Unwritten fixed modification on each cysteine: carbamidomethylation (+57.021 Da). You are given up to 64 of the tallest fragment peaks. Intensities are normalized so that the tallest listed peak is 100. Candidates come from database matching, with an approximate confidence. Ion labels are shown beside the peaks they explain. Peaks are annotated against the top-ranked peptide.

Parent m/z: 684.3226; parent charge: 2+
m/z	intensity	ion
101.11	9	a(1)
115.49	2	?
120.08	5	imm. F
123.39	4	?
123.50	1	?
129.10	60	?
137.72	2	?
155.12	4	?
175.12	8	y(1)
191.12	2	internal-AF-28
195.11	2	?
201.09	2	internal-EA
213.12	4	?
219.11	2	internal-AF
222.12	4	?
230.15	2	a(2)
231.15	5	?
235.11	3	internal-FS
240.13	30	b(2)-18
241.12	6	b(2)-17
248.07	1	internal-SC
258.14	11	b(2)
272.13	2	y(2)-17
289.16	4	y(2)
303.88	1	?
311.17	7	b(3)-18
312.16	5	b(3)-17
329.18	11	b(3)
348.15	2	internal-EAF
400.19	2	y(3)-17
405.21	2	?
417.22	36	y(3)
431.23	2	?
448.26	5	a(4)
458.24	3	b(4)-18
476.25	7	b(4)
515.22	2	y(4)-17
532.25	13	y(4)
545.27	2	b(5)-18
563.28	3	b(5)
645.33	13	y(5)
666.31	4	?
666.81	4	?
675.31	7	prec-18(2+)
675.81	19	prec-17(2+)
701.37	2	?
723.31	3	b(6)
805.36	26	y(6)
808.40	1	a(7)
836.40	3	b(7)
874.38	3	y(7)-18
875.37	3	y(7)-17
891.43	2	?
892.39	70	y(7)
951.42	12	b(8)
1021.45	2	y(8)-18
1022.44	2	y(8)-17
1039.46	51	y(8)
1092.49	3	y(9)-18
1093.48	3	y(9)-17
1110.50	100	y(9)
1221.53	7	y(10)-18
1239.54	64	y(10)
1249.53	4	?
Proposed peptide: KEAFSCIDQNR - 99%
Formula: C56H90N18O20S | Calculated mass: 1366.6299 Da | Error: +0.5 ppm | Source protein: Myosin regulatory light chain 2, atrial isoform (MYL7, Q01449) | Protein positions: 38-48 | Measured neutral mass: 1366.631 Da | Order not fixed by the main ion series: none

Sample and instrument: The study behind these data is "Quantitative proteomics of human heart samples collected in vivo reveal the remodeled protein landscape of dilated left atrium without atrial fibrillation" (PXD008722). The origin of the sample is Homo sapiens. Sample conditions: material: right atrium biopsy; clinical group: mitral valve regurgitation; fraction: 7. Cleaved with trypsin. Mass spectrometer: Q Exactive. Fragmentation method: HCD.